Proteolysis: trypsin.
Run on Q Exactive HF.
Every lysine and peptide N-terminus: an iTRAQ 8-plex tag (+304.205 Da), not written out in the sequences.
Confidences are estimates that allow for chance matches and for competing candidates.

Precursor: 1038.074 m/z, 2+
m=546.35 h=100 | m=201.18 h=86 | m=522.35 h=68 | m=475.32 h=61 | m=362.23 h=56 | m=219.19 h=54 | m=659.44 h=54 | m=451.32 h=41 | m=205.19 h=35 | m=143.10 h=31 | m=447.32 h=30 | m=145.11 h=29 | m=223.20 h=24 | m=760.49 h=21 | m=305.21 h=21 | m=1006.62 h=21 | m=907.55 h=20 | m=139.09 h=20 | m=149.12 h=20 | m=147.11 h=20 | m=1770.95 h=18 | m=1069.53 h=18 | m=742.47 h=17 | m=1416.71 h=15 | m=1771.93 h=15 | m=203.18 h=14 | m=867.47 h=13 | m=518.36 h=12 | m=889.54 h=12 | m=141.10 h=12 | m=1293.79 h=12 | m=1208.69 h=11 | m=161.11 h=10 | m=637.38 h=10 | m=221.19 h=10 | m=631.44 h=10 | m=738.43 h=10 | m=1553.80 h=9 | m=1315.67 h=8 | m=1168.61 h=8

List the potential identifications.
GLAITFVSDETDAK, probability 0.99

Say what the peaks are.
305.21: whole tag | 362.23: b1+ | 447.32: a2+ | 451.32: y1+ | 475.32: b2+ | 518.36: a3+ | 522.35: y2+ | 546.35: b3+ | 631.44: a4+ | 637.38: y3+ | 659.44: b4+ | 738.43: y4+ | 742.47: b5-H2O+ | 760.49: b5+ | 867.47: y5+ | 889.54: b6-H2O+ | 907.55: b6+ | 1006.62: b7+ | 1069.53: y7+ | 1168.61: y8+ | 1208.69: b9+ | 1315.67: y9+ | 1416.71: y10+ | 1553.80: b12+

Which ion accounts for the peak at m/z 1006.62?
Ion: b7+. m/z: 1006.62. Corresponds to the first 7 residues (GLAITFV), charge 1+.

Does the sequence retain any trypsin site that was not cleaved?
No site was missed.